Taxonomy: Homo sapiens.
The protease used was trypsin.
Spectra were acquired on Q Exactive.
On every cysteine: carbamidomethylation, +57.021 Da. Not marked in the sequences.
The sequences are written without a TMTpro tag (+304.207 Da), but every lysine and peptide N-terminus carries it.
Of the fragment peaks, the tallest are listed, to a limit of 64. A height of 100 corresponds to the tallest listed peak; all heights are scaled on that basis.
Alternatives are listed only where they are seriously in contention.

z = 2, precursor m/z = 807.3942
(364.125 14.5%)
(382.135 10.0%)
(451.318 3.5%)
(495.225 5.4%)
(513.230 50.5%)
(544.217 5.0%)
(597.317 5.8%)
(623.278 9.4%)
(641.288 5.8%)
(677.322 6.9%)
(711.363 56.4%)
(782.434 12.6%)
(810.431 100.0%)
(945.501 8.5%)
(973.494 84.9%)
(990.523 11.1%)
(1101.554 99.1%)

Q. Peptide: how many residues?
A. Length: 10 residues.

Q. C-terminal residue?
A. Residue: leucine or isoleucine (L/I).

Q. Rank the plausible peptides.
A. EYNVYQHDEL (0.99)

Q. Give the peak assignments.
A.
ion	m/z
y4	513.230
y5	641.288
b2	597.317
b3	711.363
b4	810.431
b5	973.494
b6	1101.554
b8++	677.322
y5-H2O	623.278
a4	782.434
a5	945.501
internal HDE-H2O	364.125
internal HDE	382.135
internal YQHD	544.217

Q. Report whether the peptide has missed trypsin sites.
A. No, none.

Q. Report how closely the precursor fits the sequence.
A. Calculation gives m/z 807.3920, hence an error of +2.8 ppm.

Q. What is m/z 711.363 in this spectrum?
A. That peak, m/z 711.363, is b3: the first 3 residues (EYN), charge 1+.

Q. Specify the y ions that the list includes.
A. y4 and y5.